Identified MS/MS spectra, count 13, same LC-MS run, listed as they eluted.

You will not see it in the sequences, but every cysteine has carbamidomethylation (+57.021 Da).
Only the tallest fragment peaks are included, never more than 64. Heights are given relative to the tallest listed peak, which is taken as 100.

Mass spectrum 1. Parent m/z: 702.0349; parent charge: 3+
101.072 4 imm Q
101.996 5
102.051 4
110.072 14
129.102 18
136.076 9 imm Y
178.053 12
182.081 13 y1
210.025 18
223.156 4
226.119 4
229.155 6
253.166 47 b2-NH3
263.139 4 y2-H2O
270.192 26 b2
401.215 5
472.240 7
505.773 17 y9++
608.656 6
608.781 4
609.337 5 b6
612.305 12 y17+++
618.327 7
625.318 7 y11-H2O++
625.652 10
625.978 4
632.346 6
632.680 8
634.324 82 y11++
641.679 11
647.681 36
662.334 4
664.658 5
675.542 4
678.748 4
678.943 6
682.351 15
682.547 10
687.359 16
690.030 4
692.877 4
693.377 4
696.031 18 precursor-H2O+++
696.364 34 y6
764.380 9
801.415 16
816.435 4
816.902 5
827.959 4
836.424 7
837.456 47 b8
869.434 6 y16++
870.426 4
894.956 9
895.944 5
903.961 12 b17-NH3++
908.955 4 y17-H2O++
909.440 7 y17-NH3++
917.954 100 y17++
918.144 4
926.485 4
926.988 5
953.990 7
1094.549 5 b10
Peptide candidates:
- IRPGNALDQESARRGTTVY, probability 90%
Elemental formula: C88H146N30O30
Precursor error: +0.4 ppm
Intensity explained: 57%
Bond coverage: 7 of 18
Residues whose order the peaks leave open: I1-R2, G4-A6, L7-D8, Q9-E10, S11-R13, R14-V18

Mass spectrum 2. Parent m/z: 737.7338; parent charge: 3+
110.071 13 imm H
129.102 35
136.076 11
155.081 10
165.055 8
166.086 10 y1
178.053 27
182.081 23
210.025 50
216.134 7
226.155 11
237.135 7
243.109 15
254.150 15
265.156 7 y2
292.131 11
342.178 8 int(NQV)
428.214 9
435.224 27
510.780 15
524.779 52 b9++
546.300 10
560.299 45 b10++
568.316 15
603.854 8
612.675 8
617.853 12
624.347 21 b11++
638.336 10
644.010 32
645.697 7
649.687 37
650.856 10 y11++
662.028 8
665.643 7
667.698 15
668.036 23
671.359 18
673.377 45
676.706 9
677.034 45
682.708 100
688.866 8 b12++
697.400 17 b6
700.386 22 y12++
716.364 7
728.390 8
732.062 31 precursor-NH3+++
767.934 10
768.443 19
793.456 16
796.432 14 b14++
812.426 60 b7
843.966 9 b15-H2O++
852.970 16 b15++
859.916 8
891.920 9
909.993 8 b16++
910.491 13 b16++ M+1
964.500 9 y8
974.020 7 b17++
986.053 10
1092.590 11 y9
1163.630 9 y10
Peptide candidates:
- SRLPKDDVHAKESKINQVF, probability 99%
Elemental formula: C97H159N29O30
Precursor error: -0.5 ppm
Intensity explained: 34%
Bond coverage: 12 of 18
Residues whose order the peaks leave open: S1-D6, S13-K14

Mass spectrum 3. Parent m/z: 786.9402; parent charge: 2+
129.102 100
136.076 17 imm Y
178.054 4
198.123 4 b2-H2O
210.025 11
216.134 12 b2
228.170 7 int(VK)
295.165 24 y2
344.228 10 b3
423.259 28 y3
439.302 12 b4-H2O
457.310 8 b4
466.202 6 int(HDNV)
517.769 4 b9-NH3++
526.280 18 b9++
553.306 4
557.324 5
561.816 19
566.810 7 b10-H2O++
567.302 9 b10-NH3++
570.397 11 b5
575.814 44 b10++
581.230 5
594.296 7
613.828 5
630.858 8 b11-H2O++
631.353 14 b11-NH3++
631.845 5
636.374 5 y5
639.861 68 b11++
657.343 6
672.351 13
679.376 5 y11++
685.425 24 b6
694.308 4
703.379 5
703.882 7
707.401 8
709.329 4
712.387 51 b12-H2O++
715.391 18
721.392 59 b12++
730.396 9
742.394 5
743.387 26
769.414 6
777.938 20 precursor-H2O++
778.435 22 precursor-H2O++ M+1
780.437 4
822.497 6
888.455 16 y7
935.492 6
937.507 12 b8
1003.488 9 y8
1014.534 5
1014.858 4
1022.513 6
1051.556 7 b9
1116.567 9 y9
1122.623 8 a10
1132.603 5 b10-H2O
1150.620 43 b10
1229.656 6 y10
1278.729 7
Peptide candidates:
- KSKLLDHDNVKYL, probability 99%
Elemental formula: C71H117N19O21
Precursor error: -0.8 ppm
Intensity explained: 66%
Bond coverage: 10 of 12
Residues whose order the peaks leave open: K1-S2, H7-D8

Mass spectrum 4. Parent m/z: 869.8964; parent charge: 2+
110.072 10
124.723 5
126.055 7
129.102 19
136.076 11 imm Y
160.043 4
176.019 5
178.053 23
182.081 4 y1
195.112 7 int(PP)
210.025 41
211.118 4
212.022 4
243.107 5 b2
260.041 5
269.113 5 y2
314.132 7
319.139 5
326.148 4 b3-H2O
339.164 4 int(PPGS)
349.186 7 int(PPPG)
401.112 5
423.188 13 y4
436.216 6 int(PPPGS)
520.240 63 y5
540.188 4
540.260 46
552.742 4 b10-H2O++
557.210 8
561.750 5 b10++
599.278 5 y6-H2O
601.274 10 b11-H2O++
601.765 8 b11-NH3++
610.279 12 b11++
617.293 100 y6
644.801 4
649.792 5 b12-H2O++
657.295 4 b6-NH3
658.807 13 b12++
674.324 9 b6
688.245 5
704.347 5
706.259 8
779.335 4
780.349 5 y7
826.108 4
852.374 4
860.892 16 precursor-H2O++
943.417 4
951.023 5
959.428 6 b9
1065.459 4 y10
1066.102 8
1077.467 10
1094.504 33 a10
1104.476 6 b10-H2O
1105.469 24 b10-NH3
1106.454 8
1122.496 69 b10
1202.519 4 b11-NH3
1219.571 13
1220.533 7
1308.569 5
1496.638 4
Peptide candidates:
- QNTSSRPGMYPPPGSY, probability 99%
Elemental formula: C75H111N21O25S
Precursor error: +0.1 ppm
Intensity explained: 61%
Bond coverage: 8 of 15
Residues whose order the peaks leave open: Q1-N2, T3-R6, P7-M9, P13-G14

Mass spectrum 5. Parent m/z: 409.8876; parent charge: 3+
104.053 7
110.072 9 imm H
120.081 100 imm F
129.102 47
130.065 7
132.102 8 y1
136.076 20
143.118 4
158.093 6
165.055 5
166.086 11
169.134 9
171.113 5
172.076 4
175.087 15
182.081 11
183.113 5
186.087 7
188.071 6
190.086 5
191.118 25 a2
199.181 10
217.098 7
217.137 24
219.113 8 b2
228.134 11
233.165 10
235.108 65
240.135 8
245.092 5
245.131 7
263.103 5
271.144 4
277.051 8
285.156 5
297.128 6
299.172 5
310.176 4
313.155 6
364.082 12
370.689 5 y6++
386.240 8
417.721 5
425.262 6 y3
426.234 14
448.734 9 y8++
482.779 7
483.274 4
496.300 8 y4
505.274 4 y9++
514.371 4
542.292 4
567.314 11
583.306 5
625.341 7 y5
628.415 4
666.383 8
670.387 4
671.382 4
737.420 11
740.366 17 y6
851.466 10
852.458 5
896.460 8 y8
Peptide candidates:
- AFLGVDEAHRL, probability 90%
- AFIGVDEAHRL, probability 10%
Elemental formula: C55H86N16O16
Precursor error: +0.2 ppm
Intensity explained: 31%
Bond coverage: 7 of 10
Residues whose order the peaks leave open: A1-F2, G4-V5, H9-R10

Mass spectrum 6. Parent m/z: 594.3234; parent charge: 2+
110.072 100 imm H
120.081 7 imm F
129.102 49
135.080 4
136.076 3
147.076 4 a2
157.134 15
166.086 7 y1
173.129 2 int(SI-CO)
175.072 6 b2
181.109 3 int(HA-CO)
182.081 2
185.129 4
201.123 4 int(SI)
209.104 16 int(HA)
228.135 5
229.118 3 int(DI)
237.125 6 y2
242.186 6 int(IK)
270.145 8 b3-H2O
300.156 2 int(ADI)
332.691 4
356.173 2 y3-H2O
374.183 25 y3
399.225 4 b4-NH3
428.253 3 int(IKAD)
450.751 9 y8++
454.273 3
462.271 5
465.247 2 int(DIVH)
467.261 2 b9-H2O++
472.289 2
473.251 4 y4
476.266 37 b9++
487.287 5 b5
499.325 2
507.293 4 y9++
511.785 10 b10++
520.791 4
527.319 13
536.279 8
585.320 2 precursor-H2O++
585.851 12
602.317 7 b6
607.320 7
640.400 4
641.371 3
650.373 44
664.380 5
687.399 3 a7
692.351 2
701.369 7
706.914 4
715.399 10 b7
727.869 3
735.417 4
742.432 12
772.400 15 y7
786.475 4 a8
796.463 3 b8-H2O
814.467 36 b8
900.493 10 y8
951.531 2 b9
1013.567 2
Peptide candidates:
- SSIKADIVHAF, probability 99%
Elemental formula: C54H86N14O16
Precursor error: -2.0 ppm
Intensity explained: 62%
Bond coverage: 9 of 10
Residues whose order the peaks leave open: none

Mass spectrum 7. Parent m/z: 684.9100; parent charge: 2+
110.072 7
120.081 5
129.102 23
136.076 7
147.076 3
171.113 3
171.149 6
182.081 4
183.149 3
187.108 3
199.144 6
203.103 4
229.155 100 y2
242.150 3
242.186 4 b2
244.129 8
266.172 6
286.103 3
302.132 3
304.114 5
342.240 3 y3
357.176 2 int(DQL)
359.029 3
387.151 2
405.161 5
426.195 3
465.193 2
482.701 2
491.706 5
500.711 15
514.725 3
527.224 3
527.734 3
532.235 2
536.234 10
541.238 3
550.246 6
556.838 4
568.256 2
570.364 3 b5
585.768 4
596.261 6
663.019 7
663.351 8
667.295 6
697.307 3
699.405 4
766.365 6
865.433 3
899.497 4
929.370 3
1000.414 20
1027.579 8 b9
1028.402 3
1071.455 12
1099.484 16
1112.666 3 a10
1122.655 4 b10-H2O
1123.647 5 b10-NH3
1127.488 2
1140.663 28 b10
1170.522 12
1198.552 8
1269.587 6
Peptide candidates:
- LKEAKLTDQLPL, probability 90%
Elemental formula: C62H109N15O19
Precursor error: +2.2 ppm
Intensity explained: 34%
Bond coverage: 4 of 11
Residues whose order the peaks leave open: L1-K2, E3-K5, L6-Q9, P11-L12

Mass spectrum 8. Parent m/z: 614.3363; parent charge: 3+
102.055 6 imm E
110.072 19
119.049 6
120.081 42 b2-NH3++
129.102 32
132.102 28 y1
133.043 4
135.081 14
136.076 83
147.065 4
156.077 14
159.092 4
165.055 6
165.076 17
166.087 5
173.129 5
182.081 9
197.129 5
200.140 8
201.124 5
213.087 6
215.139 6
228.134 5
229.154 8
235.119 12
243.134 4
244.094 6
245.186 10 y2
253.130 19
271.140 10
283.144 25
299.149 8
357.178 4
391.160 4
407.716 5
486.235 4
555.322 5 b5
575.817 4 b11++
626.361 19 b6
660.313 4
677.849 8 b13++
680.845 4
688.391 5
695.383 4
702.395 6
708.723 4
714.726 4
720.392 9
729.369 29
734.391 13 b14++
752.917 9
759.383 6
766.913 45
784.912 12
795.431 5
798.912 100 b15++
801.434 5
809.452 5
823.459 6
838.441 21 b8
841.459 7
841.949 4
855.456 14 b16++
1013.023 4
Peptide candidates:
- VREVAAPDVGRM[Oxidation]GIEIL, probability 99%
Elemental formula: C79H137N23O25S
Precursor error: -0.3 ppm
Intensity explained: 33%
Bond coverage: 8 of 16
Residues whose order the peaks leave open: V1-A5, P7-D8, V9-R11, M12-G13

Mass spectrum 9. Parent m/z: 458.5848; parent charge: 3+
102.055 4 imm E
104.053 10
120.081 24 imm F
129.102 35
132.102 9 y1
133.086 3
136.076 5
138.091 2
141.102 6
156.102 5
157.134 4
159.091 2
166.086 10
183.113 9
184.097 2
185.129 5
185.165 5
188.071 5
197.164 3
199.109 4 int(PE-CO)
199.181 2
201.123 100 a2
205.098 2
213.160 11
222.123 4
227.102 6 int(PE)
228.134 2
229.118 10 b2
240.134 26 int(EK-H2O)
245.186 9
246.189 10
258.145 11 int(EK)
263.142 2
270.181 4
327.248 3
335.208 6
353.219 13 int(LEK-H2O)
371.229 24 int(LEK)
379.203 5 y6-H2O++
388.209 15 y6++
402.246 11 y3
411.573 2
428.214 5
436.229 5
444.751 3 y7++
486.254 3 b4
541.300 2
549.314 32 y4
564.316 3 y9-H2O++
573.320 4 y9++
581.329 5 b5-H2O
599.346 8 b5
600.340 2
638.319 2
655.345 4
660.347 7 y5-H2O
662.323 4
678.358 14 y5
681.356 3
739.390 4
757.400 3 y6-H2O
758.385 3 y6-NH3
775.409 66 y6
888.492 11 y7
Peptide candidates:
- DLEKLPEFNRL, probability 99%
Elemental formula: C62H100N16O19
Precursor error: -1.8 ppm
Intensity explained: 68%
Bond coverage: 7 of 10
Residues whose order the peaks leave open: D1-L2, E3-K4, N9-R10

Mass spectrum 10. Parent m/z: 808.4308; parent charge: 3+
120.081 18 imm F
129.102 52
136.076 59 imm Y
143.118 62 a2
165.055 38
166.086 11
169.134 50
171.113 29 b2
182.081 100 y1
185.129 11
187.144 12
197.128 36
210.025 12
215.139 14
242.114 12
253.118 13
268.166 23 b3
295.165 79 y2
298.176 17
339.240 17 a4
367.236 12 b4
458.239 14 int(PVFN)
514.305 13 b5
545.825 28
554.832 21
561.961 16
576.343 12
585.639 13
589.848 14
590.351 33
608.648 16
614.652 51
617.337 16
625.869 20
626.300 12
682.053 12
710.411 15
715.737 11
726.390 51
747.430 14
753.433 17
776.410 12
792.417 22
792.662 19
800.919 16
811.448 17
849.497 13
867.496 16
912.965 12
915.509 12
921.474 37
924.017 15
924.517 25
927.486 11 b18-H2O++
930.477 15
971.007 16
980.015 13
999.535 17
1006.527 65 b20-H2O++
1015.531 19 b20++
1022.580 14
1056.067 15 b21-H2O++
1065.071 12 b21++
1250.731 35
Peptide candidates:
- GLPVFNTVKEAKEQTGATASVIY, probability 90%
Elemental formula: C109H175N27O35
Precursor error: -1.6 ppm
Intensity explained: 36%
Bond coverage: 7 of 22
Residues whose order the peaks leave open: G1-L2, N6-S20

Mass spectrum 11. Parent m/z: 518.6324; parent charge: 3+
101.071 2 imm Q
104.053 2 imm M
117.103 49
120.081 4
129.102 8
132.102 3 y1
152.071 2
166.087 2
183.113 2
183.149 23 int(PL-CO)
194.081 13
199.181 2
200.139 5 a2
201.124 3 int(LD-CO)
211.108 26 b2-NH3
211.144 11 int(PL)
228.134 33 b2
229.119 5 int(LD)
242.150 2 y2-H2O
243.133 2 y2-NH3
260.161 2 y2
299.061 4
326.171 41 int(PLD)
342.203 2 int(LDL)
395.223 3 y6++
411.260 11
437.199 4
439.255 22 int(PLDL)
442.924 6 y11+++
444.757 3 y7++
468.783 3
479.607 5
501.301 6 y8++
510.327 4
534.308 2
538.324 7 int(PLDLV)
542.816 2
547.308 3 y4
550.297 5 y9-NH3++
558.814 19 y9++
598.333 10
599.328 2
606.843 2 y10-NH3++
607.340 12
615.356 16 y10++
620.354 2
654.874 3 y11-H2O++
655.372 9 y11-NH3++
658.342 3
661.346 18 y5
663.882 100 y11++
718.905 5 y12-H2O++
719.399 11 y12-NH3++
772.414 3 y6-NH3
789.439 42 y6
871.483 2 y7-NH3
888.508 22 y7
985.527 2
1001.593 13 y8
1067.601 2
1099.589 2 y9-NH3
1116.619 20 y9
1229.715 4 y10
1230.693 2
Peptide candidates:
- VQPLDLVKNRMQL, probability 99%
Elemental formula: C68H120N20O19S
Precursor error: -0.4 ppm
Intensity explained: 77%
Bond coverage: 10 of 12
Residues whose order the peaks leave open: V1-Q2, R10-M11

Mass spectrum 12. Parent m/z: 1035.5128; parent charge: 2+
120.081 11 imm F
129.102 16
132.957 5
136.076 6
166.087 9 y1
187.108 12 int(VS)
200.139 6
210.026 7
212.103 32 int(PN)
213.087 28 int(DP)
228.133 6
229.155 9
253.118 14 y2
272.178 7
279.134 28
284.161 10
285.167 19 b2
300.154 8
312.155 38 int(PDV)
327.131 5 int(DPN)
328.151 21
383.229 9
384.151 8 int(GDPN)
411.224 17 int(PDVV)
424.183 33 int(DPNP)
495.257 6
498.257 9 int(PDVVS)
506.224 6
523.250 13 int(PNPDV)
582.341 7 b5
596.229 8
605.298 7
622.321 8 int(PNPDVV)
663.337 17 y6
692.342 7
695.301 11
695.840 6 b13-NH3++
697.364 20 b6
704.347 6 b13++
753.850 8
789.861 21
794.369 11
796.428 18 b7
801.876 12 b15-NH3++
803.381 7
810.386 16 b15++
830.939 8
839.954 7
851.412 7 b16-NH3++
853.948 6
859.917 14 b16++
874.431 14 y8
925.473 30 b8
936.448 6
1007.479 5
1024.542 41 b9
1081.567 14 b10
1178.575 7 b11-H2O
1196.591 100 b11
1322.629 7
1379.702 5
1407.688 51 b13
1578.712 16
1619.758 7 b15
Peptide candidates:
- RQPSLDVEVGDPNPDVVSF, probability 99%
Elemental formula: C90H140N24O32
Precursor error: +2.2 ppm
Intensity explained: 69%
Bond coverage: 13 of 18
Residues whose order the peaks leave open: R1-Q2, P3-L5, P12-N13, P14-D15

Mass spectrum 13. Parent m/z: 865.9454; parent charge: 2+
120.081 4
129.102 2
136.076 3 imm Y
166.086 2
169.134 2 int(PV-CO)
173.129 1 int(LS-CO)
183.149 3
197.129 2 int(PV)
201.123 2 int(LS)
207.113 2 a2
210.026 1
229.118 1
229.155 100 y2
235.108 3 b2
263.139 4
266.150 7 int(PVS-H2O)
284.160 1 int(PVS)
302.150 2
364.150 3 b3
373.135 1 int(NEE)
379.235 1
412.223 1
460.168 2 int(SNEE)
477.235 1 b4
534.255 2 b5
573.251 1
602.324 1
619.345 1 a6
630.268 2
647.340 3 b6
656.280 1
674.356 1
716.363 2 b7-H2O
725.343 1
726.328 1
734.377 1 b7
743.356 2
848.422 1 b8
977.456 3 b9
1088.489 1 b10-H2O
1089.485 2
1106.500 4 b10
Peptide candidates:
- AYELGLSNEEPVSIPL, probability 99%
Elemental formula: C78H123N17O27
Precursor error: -0.7 ppm
Intensity explained: 82%
Bond coverage: 10 of 15
Residues whose order the peaks leave open: A1-Y2, P11-I14, P15-L16

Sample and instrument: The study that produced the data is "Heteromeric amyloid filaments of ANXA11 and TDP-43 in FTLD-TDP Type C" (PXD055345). The material is from Homo sapiens. Conditions of this sample: material: prefrontal cortex, sarkosyl-insoluble filament extract; clinical group: FTLD-TDP type C; extract: sarkosyl-insoluble, chymotrypsin digest; fraction: 3. Proteins were cut into peptides with chymotrypsin. MS2 spectra: HCD, acquired on Q Exactive Plus.